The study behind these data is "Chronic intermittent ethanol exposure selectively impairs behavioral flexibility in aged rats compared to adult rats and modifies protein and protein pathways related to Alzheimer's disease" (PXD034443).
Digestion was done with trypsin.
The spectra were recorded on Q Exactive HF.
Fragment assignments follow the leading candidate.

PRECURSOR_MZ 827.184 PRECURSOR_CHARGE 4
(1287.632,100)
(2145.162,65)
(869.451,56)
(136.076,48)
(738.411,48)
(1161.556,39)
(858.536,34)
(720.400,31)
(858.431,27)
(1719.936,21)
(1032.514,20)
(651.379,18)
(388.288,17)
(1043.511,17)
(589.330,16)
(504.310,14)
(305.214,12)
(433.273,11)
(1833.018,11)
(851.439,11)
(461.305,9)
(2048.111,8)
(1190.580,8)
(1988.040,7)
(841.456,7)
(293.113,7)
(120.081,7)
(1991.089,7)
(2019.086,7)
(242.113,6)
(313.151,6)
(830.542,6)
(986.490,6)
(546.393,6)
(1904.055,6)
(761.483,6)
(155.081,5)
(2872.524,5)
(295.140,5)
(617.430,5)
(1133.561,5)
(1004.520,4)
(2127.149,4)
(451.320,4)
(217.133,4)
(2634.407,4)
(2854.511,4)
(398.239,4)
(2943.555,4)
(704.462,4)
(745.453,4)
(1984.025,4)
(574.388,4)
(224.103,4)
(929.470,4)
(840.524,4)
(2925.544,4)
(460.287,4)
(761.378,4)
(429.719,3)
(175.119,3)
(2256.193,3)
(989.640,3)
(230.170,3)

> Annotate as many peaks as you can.
175.119 -> y1 | 460.287 -> y4 | 589.330 -> y5 | 761.378 -> y7 | 858.431 -> y8 | 429.719 -> y8^2 | 929.470 -> y9 | 986.490 -> y10 | 1043.511 -> y11 | 1190.580 -> y12 | 1287.632 -> y13 | 1719.936 -> y14 | 1833.018 -> y15 | 1904.055 -> y16 | 1991.089 -> y17 | 2048.111 -> y18 | 2145.162 -> y19 | 433.273 -> b1 | 504.310 -> b2 | 651.379 -> b3 | 738.411 -> b4 | 869.451 -> b5 | 1032.514 -> b6 | 1161.556 -> b7 | 2019.086 -> b13 | 2127.149 -> y19-18 | 2256.193 -> y20-18 | 720.400 -> b4-18 | 851.439 -> b5-18 | 841.456 -> a5 | 1004.520 -> a6 | 1133.561 -> a7 | 155.081 -> internal PG | 224.103 -> internal PGS-18 | 242.113 -> internal PGS | 293.113 -> internal YE | 313.151 -> internal PGSA | 546.393 -> internal LK[TMTpro] | 617.430 -> internal ALK[TMTpro] | 704.462 -> internal SALK[TMTpro] | 858.536 -> internal PGSALK[TMTpro] | 120.081 -> F immonium | 136.076 -> Y immonium | 305.214 -> intact tag

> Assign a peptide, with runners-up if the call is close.
1) [TMTpro]-QAFSMYEPGSALK[TMTpro]PFGGAPGDELATR, 99%

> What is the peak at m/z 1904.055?
Peak m/z 1904.055 -> y16: the last 16 residues (ALKPFGGAPGDELATR), charge 1+.